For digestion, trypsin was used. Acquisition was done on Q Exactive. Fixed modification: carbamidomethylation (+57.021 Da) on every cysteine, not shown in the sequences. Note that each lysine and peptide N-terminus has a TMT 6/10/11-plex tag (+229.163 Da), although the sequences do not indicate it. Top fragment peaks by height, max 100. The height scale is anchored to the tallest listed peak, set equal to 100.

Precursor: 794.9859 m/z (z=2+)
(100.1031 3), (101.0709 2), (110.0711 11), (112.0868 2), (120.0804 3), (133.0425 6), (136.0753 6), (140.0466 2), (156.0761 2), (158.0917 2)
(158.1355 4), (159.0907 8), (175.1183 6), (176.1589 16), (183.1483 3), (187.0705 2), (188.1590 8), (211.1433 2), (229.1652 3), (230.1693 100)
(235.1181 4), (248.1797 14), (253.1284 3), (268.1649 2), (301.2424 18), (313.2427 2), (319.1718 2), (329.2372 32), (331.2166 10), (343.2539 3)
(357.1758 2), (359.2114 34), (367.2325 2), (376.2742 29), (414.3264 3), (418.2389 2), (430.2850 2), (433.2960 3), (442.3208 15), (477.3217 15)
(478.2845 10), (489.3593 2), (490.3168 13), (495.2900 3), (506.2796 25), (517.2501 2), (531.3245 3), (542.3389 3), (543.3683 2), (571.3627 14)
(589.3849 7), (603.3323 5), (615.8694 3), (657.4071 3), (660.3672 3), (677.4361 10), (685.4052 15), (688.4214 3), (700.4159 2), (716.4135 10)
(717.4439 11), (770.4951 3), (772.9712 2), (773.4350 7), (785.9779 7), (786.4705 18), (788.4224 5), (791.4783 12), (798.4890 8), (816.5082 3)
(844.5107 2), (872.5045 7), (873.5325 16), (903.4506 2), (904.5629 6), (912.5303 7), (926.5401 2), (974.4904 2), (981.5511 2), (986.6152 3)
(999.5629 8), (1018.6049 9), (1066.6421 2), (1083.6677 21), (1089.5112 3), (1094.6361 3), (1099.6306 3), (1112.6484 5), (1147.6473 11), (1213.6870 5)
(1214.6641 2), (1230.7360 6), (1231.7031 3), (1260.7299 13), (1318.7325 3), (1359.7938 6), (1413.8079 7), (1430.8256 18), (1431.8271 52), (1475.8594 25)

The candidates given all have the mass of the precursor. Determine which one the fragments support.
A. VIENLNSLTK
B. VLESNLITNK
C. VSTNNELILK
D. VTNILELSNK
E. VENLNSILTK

Answer: A
Matched b and y ions: 17 for A, 9 for B, 5 for C, 8 for D and 9 for E.

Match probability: 0.99
Ion assignments: 376.2742 (y1 +K), 477.3217 (y2 +T), 677.4361 (y4 +SL), 791.4783 (y5 +N), 904.5629 (y6 +L), 1018.6049 (y7 +N), 1147.6473 (y8 +E), 1260.7299 (y9 +I), 329.2372 (b1 +V), 442.3208 (b2 +I), 571.3627 (b3 +E), 685.4052 (b4 +N), 798.4890 (b5 +L), 912.5303 (b6 +N), 999.5629 (b7 +S), 1112.6484 (b8 +L), 1213.6870 (b9 +T), 981.5511 (b7-H2O), 1094.6361 (b8-H2O), 301.2424 (a1), 414.3264 (a2), 543.3683 (a3), 657.4071 (a4), 770.4951 (a5), 785.9779 (parent-H2O^2), 786.4705 (parent-NH3^2), 357.1758 (internal-IEN), 230.1693 (whole tag)